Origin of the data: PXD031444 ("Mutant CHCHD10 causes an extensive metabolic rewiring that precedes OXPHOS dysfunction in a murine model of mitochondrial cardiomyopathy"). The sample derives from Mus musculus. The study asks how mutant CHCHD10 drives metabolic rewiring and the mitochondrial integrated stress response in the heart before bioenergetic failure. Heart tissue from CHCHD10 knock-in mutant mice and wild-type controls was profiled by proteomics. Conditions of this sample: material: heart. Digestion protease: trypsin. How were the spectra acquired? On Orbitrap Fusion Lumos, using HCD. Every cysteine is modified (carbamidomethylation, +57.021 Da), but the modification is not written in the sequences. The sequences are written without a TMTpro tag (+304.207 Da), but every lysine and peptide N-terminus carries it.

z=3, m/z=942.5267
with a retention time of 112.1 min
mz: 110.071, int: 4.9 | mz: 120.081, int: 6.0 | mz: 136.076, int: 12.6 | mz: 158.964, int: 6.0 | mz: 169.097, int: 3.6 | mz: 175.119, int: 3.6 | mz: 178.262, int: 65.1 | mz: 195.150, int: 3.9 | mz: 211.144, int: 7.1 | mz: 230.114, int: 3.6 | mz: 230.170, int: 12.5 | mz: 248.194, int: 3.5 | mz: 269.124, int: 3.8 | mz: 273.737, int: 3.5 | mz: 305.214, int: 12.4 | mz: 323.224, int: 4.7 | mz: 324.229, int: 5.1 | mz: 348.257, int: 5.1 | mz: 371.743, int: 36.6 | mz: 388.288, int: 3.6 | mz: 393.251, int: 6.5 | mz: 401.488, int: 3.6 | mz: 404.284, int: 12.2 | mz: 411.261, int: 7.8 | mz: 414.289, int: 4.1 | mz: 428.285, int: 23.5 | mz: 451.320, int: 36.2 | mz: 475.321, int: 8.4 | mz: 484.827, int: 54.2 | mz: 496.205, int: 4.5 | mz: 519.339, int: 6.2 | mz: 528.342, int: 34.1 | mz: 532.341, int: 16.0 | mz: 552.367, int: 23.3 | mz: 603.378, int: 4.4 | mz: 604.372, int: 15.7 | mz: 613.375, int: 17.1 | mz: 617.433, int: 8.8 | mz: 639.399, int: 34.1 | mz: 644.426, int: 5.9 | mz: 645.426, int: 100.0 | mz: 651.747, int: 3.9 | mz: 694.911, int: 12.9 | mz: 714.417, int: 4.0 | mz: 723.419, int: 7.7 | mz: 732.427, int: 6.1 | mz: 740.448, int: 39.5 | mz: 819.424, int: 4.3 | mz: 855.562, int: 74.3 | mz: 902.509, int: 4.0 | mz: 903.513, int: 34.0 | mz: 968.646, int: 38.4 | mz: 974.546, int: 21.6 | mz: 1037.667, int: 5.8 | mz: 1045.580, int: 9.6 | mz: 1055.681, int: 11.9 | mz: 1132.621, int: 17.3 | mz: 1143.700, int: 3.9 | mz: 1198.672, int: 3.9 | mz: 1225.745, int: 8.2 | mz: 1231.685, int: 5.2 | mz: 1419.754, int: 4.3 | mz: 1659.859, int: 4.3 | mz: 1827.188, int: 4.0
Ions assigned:
- 451.320: y1 +K
- 552.367: y2 +T
- 639.399: y3 +S
- 740.448: y4 +T
- 903.513: y5 +Y
- 974.546: y6 +A
- 1045.580: y7 +A
- 1132.621: y8 +S
- 1231.685: y9 +V
- 1419.754: y11 +GM
- 404.284: b1 +V
- 475.321: b2 +A
- 532.341: b3 +G
- 645.426: b4 +L
- 855.562: b6 +PL
- 968.646: b7 +I
- 1055.681: b8 +S
- 723.419: y4-NH3
- 1037.667: b8-H2O
- 1225.745: b10-H2O
- 617.433: a4
- 211.144: LP internal
- 230.114: SAA internal
- 324.229: LPL internal
- 411.261: PLIS internal
- 136.076: immonium Y
- 305.214: intact tag
Peptide call: VAGLPLISSTYGMVSAAYTSTK
Estimated probability: 0.99
Modifications: only the fixed ones
Formula: C115[13C]14H211N25[15N]4O38S
Theoretical neutral mass: 2824.5542 Da
Matched intensity: 59%
Bond coverage: 17 of 21
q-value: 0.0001
Residues the ladder does not order: P5-L6, S9-Y11, G12-M13